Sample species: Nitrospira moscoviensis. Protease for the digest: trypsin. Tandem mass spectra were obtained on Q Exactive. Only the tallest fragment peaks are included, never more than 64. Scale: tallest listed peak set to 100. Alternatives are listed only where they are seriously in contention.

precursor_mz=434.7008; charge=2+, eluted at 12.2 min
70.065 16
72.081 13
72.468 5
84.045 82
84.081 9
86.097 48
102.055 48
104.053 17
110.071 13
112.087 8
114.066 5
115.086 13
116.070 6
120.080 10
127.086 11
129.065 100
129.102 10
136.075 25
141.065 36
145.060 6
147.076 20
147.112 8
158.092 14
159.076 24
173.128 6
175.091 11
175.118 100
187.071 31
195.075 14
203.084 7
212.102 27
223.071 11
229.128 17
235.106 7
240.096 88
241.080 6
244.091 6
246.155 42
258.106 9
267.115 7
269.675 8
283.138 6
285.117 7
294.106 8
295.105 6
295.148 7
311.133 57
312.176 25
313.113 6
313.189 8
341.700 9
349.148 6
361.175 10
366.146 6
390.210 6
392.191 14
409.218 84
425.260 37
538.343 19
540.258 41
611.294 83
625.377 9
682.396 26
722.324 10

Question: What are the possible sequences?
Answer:
1. EQAMYAR	99%

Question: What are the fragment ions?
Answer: 175.118 (y1), 240.096 (b2-H2O), 409.218 (y3), 611.294 (y5), 84.045 (Imm-E-H2O), 311.133 (b3-H2O), 102.055 (a1), 246.155 (y2), 540.258 (y4), 136.075 (Imm-Y), 104.053 (Imm-M), 229.128 (y2-NH3), 158.092 (y1-NH3), 392.191 (y3-NH3), 175.091 (internal AM-CO), 722.324 (y6-NH3), 258.106 (b2), 112.087 (Imm-R-NH3), 203.084 (internal AM), 235.106 (internal YA), 241.080 (b2-NH3), 366.146 (internal AMY)

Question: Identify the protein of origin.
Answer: Penicillin-binding protein activator LpoB (NITMOv2_3177, A0A0K2GF46), residues 128 to 134.

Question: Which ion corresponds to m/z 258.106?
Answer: That peak, m/z 258.106, is b2: the first 2 residues (EQ), charge 1+.

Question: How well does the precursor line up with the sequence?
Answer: Theory gives m/z 434.7027; the error is then -4.4 ppm.